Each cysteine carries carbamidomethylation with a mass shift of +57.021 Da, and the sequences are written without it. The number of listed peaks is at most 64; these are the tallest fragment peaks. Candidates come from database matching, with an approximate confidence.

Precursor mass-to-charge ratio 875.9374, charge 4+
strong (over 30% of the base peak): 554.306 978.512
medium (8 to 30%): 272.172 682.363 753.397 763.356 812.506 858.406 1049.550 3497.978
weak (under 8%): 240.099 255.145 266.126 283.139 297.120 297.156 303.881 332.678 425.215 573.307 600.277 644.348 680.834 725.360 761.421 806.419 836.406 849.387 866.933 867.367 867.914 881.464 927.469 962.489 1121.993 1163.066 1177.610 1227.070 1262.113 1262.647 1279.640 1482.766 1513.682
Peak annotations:
m/z 978.512: y9
m/z 554.306: y5
m/z 272.172: y2
m/z 682.363: y6
m/z 1049.550: y10
m/z 753.397: y7
m/z 644.348: b6
m/z 297.156: internal QAP
m/z 962.489: b20++
m/z 881.464: y8
m/z 1177.610: y11
m/z 1262.113: b26++
m/z 425.215: internal QQAP
m/z 1279.640: b13-H2O
m/z 573.307: b5
m/z 283.139: internal QPG
m/z 255.145: y2-NH3
Rank 1: MKAELAGPGADKQAIEGGQASQGQQAPQAQPGQPR (probable)
PTMs: none
Elemental formula: C145H238N48O51S
Calculated mass: 3499.7226 Da
Matched intensity: 66%
Bonds covered: 11 of 34
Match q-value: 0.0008
Protein match: PspA/IM30 family protein (SRIMR7_30185, A0ABY3ZD84)
Organism: Streptomyces rimosus
Residues the ladder does not order: M1-L5, G7-A20, S21-Q24, P31-Q33, P34-R35

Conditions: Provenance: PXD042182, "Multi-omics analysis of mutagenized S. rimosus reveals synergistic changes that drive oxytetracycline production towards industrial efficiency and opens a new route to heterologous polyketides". Sample species: Streptomyces rimosus subsp. rimosus. Conditions of this sample: material: cells. Digestion enzyme: trypsin. Note that the instrument was Q Exactive HF. Fragment peaks have been charge-reduced to 1+ wherever their charge could be determined.